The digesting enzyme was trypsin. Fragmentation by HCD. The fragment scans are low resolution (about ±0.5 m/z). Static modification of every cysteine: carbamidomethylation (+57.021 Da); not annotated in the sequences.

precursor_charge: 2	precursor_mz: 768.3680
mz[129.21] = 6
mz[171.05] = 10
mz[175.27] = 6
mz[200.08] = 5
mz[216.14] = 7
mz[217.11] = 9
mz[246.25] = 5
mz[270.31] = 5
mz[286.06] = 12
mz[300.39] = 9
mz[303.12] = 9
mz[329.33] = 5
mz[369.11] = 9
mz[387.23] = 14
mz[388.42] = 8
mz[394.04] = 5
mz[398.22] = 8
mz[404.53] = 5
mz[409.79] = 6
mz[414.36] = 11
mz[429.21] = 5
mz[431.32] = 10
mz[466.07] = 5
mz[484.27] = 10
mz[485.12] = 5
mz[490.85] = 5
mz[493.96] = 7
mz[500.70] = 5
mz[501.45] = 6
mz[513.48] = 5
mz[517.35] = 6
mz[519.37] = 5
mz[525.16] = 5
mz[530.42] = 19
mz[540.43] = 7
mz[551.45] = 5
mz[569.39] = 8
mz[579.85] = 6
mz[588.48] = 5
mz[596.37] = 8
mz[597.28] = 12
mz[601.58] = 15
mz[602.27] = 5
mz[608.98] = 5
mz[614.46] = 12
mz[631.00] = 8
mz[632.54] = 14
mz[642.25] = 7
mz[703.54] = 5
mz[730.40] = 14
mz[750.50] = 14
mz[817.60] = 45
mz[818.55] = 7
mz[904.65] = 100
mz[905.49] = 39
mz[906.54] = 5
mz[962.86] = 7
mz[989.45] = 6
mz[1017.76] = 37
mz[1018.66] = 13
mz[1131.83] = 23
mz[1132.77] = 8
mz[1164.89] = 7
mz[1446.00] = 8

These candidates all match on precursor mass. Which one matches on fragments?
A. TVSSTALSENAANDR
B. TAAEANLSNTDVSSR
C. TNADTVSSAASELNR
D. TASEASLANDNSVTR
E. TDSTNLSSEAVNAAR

E
The matched b and y ions number 5 for A, 1 for B, 4 for C, 2 for D and 13 for E.

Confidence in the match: near certain, 99%
Peak identities:
y9	904.65
y8	817.60
y9 13C	905.49
y10	1017.76
y11	1131.83
y5	530.42
y6	601.58
y7	730.40
b6	632.54
b4-18	387.23
y10 13C	1018.66
b6-18	614.46
b3-18	286.06
y4-17	414.36
y4	431.32
y3-17	300.39
b2	217.11
y11 13C	1132.77
y8 13C	818.55
b5-18	501.45
y1	175.27
b10-17	989.45
b5	519.37
y2	246.25
y5-17	513.48